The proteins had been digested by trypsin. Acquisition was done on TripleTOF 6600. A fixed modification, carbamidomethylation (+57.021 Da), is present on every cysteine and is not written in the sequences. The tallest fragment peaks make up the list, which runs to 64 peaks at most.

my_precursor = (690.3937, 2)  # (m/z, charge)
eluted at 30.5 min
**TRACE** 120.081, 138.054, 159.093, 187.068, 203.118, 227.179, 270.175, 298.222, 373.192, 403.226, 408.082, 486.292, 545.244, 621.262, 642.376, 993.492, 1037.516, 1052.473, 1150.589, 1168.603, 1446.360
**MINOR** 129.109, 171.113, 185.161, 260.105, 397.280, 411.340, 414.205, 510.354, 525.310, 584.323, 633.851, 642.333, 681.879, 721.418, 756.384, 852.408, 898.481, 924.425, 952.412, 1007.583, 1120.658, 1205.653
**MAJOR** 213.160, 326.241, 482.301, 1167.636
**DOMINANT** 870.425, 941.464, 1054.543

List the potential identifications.
LVIIANNCPPLR
Est. probability: 0.99
Not ruled out: none found

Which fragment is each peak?
| m/z | ion |
|---|---|
| 185.161 | a2 |
| 213.160 | b2 |
| 326.241 | b3 |
| 397.280 | internal-VIIA |
| 482.301 | y4 |
| 584.323 | y10++ |
| 633.851 | y11++ |
| 642.333 | y5 |
| 681.879 | precursor-NH3++ |
| 721.418 | b7-NH3 |
| 756.384 | y6 |
| 870.425 | y7 |
| 898.481 | b8 |
| 924.425 | y8-NH3 |
| 941.464 | y8 |
| 1037.516 | y9-NH3 |
| 1054.543 | y9 |
| 1150.589 | y10-NH3 |
| 1167.636 | y10 |
| 1205.653 | b11 |